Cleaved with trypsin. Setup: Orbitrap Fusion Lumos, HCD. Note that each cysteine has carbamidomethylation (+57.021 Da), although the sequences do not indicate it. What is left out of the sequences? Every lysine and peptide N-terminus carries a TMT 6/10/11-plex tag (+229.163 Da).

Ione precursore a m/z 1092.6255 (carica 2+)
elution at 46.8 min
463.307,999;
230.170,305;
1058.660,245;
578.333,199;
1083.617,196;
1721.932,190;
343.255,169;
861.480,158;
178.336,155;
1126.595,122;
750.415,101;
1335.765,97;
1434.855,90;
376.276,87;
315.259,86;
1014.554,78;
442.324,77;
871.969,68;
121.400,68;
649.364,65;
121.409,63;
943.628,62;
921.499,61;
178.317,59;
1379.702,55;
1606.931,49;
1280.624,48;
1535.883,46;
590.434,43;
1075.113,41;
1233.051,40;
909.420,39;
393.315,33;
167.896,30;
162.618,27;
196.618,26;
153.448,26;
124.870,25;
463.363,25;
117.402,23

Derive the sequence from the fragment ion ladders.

Neutral mass 2183.236 Da (precursor m/z 1092.6255, 2+).

y ladder, starting at 19.018 for water plus a proton, read from the C-terminus:
y1 376.276: +357.258 = K(+229.16)
y2 463.307: +87.031 = S
y3 578.333: +115.026 = tentatively D
y4 649.364: +71.031 = A
y5 750.415: +101.051 = T
y? 1126.595: +376.180 = unidentified residues
Last y -> MH+ (whole peptide): 1057.65 = unidentified residues

Here is the b series, read from the N-terminus and starting from a proton (1.007):
b1 343.255: +342.248 = L/I with the terminal +229.16
b2 442.324: +99.069 = V
b? 943.628: +501.304 = unidentified residues
b? 1058.660: +115.032 = D
b? 1335.765: +277.105 = a gap, perhaps N + Y
b? 1535.883: +200.118 = a gap, perhaps L/I + S, or T + V
b? 1606.931: +71.048 = A
From the last b ion to the whole peptide (MH+, less water): 559.30 = unidentified residues

Between the cleavages of b 1335.765 and y 750.415, by the precursor mass: 99.07 = V

Putting the steps together: LV[501.304 Da]D[277.105 Da]VTA[115.026 Da]SK. This is not a full sequence. Each L may be isoleucine.

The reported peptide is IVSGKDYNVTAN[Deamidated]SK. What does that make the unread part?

501.304 Da is SGK[TMT6plex], whose residues add up to 501.311.
277.105 Da is YN, whose residues add up to 277.106.
115.026 Da is N[Deamidated], whose residues add up to 115.027.
Peptide mass: 2183.241 Da (calculated).

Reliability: firm, 99%
Peaks accounted for: {"463.307": "y2", "230.170": "intact tag", "1058.660": "b6", "578.333": "y3", "1083.617": "precursor-H2O++", "1721.932": "b12", "343.255": "b1", "861.480": "b12++", "1126.595": "y8", "750.415": "y5", "1335.765": "b8", "1434.855": "b9", "376.276": "y1", "315.259": "a1", "442.324": "b2", "871.969": "y12++", "649.364": "y4", "943.628": "b5", "921.499": "y13++", "1606.931": "b11", "1535.883": "b10"}